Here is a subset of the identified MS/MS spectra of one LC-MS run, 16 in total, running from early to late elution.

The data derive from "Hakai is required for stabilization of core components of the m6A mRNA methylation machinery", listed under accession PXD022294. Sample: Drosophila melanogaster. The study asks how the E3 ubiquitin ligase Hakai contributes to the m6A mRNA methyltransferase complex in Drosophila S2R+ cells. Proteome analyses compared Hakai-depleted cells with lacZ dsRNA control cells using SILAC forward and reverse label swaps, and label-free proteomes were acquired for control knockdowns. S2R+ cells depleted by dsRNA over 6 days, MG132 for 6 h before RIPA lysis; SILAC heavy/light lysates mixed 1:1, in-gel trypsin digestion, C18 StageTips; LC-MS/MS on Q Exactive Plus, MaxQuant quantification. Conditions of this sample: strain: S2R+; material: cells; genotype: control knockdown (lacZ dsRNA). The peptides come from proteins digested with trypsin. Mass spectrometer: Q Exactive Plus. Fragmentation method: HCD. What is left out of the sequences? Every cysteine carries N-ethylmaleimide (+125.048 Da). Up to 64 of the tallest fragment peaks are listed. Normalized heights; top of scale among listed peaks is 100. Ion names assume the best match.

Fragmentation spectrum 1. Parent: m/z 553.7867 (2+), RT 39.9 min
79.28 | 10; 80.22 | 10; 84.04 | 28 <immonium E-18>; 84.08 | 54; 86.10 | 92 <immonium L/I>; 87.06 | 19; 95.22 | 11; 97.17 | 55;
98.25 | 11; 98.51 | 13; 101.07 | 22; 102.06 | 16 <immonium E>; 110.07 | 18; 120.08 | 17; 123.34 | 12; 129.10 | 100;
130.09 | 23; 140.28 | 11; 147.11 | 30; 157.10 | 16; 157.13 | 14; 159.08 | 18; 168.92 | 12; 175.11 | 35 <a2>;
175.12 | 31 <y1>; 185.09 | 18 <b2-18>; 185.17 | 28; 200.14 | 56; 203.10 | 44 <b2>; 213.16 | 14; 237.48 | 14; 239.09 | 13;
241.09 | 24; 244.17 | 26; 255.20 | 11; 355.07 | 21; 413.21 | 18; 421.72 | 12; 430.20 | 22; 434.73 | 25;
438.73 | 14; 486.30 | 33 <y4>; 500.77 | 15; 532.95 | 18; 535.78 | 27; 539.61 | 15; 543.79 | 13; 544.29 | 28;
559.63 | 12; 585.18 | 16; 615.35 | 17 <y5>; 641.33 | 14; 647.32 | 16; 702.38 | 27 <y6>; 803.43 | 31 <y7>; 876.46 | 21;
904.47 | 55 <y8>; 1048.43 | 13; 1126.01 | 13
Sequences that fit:
1. TTTTSEPLTR (99%)

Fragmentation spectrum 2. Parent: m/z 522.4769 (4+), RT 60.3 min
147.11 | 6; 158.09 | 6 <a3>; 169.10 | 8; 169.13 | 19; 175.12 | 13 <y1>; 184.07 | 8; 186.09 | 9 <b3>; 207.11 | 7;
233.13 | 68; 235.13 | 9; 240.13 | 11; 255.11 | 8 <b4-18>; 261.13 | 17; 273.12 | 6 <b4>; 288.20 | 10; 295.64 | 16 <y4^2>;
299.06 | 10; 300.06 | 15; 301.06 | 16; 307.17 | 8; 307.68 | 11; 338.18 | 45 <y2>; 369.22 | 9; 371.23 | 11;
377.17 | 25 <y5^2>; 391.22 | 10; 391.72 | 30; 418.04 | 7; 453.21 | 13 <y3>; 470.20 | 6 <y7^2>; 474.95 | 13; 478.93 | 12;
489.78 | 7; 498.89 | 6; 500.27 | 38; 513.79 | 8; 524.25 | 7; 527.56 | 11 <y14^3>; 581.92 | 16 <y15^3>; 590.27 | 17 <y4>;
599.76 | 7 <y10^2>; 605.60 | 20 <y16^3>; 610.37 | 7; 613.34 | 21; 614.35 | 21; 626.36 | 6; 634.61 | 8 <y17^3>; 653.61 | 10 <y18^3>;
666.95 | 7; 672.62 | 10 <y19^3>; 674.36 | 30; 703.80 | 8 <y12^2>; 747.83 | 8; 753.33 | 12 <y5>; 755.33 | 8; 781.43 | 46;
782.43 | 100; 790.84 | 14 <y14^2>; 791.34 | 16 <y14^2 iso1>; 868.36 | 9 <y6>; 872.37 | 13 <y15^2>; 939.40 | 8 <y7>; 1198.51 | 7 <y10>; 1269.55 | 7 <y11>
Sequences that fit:
1. AGGSAYSSHASATADYHDYR (99%)

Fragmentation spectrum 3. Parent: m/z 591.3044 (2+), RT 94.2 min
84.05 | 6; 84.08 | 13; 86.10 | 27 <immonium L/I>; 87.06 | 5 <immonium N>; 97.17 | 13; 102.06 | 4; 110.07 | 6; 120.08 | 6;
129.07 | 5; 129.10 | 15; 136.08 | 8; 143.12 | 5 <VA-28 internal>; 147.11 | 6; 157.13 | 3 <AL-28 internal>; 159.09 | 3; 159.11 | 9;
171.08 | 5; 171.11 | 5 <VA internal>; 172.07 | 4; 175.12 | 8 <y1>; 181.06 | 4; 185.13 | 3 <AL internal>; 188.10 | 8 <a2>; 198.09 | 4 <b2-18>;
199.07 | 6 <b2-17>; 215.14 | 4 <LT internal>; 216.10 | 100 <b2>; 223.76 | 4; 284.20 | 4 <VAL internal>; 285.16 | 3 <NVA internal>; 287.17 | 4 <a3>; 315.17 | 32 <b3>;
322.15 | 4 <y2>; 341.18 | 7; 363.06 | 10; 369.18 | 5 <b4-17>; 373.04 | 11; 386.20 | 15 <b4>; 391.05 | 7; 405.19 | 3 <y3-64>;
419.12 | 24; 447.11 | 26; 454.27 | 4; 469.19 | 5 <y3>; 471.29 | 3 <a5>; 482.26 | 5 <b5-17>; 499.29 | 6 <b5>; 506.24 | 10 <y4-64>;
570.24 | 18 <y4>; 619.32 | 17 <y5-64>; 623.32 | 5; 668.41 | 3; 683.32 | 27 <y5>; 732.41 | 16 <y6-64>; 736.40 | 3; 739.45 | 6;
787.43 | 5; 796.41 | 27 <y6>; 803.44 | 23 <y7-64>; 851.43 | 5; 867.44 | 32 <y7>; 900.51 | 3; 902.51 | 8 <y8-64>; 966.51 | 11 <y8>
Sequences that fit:
1. TNVALLTM(ox)M(ox)R (99%)

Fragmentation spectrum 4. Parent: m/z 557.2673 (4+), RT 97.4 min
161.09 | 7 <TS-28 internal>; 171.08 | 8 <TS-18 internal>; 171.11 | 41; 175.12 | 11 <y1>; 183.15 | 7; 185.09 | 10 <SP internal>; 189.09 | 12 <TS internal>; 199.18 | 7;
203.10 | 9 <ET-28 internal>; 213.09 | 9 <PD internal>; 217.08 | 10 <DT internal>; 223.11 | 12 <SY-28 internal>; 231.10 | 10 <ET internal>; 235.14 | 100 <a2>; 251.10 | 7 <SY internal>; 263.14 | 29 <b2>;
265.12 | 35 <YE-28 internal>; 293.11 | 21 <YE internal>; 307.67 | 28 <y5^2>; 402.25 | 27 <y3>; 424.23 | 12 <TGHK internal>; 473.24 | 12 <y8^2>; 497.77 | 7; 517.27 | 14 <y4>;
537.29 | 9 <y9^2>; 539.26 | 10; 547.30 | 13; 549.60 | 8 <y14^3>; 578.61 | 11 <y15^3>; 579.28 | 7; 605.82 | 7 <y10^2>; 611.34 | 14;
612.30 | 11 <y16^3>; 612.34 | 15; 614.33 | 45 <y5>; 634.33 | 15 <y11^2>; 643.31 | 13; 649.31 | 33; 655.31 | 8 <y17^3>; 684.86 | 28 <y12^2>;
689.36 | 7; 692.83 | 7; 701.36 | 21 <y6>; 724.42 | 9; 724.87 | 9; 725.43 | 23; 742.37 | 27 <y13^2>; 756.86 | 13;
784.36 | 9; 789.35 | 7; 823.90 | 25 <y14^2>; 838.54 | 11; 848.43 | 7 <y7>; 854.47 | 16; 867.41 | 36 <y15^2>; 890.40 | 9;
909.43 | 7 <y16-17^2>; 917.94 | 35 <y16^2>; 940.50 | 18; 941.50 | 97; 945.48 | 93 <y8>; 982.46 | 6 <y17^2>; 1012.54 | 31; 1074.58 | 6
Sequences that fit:
1. VYETSYDTGHKPFSPDLNR (99%)

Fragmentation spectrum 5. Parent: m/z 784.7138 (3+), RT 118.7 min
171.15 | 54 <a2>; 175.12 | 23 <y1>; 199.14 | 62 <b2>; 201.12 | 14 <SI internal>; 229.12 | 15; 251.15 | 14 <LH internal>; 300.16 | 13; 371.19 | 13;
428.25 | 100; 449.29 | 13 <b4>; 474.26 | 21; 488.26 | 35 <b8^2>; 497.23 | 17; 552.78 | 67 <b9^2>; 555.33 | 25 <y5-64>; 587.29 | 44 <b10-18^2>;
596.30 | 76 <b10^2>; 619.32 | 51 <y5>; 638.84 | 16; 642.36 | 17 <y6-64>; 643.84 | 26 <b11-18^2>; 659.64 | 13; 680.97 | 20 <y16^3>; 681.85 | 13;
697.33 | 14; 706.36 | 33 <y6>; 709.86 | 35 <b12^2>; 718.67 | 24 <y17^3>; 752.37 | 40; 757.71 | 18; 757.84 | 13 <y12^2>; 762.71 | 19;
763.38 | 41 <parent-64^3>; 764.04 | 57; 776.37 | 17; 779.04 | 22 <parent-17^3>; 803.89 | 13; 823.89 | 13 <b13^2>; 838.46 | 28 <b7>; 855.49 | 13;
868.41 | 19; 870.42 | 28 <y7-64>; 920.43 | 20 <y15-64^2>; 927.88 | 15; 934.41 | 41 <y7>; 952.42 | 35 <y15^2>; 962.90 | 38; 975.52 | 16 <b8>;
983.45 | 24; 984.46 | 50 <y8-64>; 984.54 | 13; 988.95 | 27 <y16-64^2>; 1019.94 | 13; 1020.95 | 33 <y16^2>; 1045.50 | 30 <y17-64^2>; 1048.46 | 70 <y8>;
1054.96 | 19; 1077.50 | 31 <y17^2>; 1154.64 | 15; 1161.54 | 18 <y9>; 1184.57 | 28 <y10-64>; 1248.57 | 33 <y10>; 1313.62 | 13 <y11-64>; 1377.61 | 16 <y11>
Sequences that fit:
1. VVLHNQFHESINCSPSIM(ox)R (99%)

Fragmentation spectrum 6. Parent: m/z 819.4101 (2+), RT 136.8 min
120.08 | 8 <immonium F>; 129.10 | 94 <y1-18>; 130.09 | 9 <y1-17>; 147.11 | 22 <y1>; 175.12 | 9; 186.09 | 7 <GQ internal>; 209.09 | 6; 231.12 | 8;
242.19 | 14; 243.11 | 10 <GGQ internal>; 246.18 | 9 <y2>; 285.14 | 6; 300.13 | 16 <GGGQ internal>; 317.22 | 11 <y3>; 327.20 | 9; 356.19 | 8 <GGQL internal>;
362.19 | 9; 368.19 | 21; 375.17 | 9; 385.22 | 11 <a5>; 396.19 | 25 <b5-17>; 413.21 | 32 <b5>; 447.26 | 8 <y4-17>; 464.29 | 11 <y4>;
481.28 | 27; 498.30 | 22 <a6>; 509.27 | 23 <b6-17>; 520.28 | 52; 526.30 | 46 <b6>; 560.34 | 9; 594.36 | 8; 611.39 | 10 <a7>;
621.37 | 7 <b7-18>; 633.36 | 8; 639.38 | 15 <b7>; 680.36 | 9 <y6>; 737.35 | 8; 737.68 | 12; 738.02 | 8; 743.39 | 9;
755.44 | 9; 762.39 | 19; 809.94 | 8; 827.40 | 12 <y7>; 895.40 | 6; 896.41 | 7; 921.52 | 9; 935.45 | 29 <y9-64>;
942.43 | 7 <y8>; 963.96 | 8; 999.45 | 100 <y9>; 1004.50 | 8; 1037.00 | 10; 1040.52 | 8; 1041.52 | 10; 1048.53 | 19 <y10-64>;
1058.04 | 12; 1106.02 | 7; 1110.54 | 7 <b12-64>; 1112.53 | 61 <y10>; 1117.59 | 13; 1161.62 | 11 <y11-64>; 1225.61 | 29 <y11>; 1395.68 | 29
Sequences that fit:
1. IGGGQLIGDM(ox)SEFAVK (99%)

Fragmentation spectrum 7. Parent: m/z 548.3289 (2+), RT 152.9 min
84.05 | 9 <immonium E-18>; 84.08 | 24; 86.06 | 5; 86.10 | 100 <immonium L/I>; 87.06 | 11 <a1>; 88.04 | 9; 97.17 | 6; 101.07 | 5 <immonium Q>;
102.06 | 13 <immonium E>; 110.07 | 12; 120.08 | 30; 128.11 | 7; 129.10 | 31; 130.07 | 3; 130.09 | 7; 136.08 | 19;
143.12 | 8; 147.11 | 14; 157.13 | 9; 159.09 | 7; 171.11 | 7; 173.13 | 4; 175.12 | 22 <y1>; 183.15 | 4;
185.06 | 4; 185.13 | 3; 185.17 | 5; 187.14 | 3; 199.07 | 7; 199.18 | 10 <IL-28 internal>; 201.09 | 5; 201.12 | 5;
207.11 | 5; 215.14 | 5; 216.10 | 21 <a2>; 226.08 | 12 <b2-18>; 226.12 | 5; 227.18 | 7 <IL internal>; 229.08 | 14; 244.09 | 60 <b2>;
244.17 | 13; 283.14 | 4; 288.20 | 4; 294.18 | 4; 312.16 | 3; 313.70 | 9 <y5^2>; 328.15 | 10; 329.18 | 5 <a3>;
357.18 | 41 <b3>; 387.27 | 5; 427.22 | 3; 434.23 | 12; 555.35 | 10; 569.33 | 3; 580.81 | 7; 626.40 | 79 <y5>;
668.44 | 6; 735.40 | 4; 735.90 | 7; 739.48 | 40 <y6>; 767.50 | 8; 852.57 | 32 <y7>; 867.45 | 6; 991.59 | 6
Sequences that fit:
1. NEILPLLQR (98%)

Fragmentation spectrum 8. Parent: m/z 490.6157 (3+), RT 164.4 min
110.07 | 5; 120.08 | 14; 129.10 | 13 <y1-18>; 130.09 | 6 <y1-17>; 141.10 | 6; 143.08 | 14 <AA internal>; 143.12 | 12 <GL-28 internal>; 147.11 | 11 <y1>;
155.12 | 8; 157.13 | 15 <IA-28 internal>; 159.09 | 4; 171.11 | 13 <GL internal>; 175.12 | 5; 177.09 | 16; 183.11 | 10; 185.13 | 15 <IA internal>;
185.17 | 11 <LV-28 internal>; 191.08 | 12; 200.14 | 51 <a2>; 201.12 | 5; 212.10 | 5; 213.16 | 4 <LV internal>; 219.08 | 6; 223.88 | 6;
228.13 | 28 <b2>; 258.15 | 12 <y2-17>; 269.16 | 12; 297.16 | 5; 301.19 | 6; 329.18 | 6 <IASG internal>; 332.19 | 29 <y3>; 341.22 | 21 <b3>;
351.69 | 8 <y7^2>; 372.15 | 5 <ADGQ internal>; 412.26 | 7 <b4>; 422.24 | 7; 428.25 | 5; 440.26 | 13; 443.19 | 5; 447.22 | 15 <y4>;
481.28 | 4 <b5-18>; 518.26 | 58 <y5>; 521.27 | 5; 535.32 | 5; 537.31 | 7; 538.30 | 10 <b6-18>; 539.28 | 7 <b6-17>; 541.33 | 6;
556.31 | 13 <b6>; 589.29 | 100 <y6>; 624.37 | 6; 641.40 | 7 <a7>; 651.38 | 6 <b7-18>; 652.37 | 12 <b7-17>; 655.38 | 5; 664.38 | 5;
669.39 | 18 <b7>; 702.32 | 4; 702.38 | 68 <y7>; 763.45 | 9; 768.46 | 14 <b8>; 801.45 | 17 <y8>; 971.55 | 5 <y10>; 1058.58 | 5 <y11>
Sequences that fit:
1. NLIASGLVLAADGQK (99%)

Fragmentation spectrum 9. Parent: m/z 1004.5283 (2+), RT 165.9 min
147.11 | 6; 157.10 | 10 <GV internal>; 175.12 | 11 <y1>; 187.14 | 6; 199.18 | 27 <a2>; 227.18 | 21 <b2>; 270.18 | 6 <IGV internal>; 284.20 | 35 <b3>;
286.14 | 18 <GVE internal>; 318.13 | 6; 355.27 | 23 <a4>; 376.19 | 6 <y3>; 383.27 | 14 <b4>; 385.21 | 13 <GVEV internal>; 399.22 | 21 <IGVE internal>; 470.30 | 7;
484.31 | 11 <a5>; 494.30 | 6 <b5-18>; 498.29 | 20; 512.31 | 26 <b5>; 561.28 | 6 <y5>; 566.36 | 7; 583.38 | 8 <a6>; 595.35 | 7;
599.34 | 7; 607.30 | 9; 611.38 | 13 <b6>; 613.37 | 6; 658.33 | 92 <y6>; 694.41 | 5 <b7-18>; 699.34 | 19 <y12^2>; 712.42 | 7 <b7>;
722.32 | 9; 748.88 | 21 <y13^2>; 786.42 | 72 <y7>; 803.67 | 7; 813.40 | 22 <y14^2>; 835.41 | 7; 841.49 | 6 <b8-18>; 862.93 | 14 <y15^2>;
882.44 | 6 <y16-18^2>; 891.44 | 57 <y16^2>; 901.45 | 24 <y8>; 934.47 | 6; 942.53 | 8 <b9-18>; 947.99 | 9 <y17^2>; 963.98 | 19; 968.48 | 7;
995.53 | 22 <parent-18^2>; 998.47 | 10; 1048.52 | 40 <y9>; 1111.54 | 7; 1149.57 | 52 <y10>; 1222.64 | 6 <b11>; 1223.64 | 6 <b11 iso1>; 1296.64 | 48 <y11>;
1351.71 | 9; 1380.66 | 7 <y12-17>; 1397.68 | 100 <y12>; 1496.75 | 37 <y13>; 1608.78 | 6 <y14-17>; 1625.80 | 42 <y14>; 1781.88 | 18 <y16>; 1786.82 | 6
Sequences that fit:
1. LIGVEVTFTFDKPANSNR (99%)

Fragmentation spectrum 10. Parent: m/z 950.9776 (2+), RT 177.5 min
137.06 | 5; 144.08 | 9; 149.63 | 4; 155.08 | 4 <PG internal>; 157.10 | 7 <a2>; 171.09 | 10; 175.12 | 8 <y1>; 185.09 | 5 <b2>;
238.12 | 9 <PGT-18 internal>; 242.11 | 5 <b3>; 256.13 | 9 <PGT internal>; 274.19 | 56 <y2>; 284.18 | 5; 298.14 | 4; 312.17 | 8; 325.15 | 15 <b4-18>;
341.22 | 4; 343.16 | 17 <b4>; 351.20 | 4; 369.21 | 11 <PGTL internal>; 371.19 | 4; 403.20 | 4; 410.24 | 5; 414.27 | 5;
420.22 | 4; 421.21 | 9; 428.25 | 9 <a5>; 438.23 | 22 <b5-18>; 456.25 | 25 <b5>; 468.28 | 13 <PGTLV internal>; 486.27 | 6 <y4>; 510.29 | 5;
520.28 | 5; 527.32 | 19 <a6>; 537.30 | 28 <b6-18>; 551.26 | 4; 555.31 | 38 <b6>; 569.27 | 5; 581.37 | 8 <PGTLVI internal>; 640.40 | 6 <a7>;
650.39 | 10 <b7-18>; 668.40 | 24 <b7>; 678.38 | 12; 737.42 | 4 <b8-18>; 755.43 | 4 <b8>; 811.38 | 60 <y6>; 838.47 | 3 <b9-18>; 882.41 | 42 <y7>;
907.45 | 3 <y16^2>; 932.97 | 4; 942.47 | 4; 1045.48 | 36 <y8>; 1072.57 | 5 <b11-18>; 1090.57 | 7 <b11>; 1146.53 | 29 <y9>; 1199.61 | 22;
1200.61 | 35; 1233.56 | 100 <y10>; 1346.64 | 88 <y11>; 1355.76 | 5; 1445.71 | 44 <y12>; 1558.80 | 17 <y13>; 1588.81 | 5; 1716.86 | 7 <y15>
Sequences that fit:
1. SPGTLVISTYAPCPDVR (99%)

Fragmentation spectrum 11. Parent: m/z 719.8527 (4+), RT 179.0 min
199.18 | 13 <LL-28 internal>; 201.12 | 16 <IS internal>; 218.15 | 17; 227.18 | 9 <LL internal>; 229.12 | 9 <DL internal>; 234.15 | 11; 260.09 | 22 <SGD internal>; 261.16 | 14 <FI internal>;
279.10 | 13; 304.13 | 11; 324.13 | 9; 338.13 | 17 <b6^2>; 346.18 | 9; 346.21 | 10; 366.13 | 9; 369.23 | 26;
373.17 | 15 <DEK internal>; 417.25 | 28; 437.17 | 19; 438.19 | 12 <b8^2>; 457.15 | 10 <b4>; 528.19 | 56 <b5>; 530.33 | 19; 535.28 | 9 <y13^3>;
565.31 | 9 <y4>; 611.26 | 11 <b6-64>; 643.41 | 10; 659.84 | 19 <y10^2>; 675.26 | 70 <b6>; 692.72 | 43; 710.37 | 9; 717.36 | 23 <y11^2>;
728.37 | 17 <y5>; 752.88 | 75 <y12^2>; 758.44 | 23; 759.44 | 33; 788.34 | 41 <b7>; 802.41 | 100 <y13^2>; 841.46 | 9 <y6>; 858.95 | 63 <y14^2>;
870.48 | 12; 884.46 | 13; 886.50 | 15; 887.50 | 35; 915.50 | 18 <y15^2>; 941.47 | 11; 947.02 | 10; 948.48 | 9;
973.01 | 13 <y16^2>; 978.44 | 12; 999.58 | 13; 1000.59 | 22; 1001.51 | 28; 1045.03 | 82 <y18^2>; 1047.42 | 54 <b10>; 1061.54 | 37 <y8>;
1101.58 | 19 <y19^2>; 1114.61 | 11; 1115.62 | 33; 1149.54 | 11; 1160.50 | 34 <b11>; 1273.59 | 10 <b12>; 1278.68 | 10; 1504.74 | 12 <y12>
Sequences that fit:
1. HGDM(ox)AFISGDLLVADEKGYLYFKDR (99%)

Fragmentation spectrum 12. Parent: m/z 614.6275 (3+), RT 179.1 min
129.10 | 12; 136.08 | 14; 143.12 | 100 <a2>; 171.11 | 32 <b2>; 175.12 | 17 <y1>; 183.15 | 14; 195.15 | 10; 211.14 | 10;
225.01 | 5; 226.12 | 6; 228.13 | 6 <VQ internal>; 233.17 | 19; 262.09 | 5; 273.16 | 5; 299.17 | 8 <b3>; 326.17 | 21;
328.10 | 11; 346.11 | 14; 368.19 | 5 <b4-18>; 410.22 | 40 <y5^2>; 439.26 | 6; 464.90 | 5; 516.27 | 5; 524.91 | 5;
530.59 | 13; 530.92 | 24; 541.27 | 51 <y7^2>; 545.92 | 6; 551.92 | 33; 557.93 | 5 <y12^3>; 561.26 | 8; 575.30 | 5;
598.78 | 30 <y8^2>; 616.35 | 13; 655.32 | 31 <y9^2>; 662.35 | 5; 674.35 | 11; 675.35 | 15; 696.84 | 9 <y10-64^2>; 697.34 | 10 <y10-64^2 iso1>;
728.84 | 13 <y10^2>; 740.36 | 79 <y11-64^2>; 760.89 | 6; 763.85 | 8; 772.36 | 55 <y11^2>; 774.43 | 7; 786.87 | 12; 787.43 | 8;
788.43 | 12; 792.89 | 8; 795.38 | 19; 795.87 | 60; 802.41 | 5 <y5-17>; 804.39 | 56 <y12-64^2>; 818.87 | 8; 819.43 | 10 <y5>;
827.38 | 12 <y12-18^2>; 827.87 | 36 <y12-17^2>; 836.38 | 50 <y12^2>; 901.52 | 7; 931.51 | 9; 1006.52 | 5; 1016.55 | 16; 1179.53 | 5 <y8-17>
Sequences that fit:
1. AVQSM(ox)LDFDFICRR (99%)

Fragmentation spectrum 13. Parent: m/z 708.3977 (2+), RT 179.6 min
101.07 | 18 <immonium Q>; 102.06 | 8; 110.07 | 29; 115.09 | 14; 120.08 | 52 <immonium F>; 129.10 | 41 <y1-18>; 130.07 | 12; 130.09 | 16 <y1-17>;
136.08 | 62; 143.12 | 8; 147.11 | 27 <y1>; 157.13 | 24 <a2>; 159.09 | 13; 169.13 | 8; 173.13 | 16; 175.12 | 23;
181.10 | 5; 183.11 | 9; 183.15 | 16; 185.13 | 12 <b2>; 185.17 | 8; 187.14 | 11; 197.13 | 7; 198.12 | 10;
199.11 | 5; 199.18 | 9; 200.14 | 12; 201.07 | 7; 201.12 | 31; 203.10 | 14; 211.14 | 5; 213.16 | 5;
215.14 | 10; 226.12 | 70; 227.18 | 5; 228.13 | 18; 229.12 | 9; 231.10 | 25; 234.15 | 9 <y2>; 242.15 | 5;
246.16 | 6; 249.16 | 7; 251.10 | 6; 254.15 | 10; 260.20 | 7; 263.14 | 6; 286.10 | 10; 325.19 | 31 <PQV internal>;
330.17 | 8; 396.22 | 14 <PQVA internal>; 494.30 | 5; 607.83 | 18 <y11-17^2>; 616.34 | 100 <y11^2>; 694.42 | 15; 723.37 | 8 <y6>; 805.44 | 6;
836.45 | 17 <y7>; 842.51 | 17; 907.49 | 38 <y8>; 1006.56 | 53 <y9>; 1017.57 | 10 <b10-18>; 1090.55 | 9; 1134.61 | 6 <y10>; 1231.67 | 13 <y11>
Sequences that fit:
1. AIPQVALDLNFSK (99%)

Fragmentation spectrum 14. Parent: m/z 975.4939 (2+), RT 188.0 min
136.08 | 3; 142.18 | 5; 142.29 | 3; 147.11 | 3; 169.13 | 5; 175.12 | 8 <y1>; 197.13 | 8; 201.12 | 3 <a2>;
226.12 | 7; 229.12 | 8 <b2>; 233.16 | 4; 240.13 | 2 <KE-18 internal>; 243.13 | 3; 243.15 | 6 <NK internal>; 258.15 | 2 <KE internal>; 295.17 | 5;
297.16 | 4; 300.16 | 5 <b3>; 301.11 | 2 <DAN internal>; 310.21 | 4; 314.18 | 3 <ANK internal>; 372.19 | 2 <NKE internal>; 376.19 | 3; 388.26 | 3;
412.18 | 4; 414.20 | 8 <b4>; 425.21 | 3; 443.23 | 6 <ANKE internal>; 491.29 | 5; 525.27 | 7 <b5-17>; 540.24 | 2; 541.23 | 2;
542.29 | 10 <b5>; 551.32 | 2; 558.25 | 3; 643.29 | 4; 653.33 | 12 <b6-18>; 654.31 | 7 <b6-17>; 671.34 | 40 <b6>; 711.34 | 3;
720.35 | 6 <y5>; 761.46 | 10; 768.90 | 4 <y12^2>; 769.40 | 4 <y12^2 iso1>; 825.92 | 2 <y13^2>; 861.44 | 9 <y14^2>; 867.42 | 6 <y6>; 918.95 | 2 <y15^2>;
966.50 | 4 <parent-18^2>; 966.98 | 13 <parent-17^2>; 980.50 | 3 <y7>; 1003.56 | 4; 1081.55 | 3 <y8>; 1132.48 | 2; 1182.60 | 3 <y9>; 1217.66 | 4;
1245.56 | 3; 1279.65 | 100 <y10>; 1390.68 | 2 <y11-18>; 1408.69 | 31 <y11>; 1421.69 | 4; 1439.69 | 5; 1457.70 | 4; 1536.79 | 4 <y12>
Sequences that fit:
1. IDANKEPTTLFCFAVR (99%)

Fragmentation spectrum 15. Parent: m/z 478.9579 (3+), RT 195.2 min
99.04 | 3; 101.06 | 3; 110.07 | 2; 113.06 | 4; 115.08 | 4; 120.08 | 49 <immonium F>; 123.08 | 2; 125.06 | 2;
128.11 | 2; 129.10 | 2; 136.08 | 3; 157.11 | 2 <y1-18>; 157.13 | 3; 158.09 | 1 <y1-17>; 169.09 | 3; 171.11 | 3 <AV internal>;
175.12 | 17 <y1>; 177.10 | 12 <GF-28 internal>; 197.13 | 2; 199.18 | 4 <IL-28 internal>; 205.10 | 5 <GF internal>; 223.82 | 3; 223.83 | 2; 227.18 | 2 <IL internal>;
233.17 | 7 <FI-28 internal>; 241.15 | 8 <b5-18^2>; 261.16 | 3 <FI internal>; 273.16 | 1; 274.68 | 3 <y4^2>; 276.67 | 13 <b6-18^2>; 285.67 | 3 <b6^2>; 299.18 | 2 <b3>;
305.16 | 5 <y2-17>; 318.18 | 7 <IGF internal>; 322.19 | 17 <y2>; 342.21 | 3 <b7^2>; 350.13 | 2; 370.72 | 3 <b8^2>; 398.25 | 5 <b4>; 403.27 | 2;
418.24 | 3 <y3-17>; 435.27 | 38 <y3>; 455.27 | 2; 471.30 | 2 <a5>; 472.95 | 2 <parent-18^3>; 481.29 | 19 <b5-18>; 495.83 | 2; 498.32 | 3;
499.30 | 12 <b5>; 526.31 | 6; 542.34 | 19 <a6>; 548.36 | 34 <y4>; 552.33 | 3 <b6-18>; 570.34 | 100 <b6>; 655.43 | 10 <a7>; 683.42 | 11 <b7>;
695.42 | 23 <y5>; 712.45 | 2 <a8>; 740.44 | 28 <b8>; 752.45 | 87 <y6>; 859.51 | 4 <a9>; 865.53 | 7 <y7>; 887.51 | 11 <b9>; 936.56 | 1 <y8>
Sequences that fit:
1. RAAVTAIGFILFR (99%)

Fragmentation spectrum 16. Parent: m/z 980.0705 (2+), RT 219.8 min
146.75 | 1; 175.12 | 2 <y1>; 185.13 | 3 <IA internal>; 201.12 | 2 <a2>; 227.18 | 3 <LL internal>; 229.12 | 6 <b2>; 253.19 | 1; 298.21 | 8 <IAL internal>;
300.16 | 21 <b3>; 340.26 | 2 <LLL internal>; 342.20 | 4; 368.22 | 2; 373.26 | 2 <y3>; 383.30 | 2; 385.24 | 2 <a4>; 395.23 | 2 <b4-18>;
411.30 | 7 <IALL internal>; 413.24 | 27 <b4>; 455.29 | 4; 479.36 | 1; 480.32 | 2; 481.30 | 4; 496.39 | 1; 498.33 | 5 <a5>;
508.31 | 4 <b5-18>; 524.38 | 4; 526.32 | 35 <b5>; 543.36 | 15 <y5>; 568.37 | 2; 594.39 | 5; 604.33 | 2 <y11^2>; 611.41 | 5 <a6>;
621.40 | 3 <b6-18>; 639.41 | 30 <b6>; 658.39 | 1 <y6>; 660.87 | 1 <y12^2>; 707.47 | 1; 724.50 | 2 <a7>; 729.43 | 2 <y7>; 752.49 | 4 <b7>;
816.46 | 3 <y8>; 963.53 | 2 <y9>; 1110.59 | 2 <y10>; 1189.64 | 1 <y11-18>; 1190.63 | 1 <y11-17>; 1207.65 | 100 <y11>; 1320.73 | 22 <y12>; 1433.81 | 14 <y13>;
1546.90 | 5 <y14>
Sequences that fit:
1. DIALLLLPFFSADGIVVR (99%)